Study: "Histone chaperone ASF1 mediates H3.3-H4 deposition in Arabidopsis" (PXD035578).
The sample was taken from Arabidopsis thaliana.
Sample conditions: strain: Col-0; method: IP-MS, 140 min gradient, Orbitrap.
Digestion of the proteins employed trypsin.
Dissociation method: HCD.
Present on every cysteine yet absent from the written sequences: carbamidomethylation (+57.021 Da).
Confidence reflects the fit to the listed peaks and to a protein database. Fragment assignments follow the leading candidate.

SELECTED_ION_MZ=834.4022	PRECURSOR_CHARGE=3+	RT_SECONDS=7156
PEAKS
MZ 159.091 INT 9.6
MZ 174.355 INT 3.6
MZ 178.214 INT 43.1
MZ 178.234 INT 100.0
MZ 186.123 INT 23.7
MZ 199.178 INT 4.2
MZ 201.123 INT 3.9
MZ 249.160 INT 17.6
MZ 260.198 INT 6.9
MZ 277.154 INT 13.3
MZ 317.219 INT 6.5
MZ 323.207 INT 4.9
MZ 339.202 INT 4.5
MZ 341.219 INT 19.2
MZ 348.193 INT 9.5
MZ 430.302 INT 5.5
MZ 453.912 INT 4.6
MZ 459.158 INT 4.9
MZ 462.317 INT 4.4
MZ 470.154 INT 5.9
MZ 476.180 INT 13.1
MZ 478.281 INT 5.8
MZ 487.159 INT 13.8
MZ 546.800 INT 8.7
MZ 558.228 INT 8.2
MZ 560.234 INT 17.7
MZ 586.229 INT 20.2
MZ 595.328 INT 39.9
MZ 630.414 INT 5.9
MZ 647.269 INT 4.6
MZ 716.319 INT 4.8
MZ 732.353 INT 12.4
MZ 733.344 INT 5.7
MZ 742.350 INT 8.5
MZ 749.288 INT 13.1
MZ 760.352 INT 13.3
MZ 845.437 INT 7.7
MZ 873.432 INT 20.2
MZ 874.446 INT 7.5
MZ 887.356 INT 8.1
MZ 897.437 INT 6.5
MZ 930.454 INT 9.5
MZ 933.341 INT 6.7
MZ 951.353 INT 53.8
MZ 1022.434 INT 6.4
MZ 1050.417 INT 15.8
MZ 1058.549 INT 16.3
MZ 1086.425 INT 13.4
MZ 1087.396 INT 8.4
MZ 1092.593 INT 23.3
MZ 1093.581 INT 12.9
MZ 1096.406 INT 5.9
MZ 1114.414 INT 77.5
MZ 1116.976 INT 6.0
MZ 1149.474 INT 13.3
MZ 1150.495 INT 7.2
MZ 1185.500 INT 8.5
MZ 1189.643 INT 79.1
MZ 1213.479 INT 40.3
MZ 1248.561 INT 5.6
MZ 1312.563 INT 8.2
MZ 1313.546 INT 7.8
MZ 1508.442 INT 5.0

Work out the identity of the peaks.
260.198 → y2+
317.219 → y3+
430.302 → y4+
630.414 → y6+
1092.593 → y10+
546.800 → y10++
1189.643 → y11+
595.328 → y11++
487.159 → b4+
586.229 → b5+
749.288 → b6+
951.353 → b8+
476.180 → b8++
1114.414 → b9+
1213.479 → b10+
1312.563 → b11+
887.356 → b8-CH4SO+
933.341 → b8-H2O+
1050.417 → b9-CH4SO+
1096.406 → b9-H2O+
1248.561 → b11-CH4SO+
1086.425 → a9+
186.123 → int. GK
201.123 → int. SL
560.234 → int. PPSYD
647.269 → int. PPSYDS

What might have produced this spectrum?
M[+15.9949]DSHVYSDYVVPPSYDSLLGKL - 0.99

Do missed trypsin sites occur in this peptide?
1 found, after K21.

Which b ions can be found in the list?
b4, b5, b6, b8, b9, b10 and b11.

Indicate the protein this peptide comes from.
Biotin carboxylase, chloroplastic (CAC2, O04983), residues 440 to 461; number of other genes with the same peptide: 4.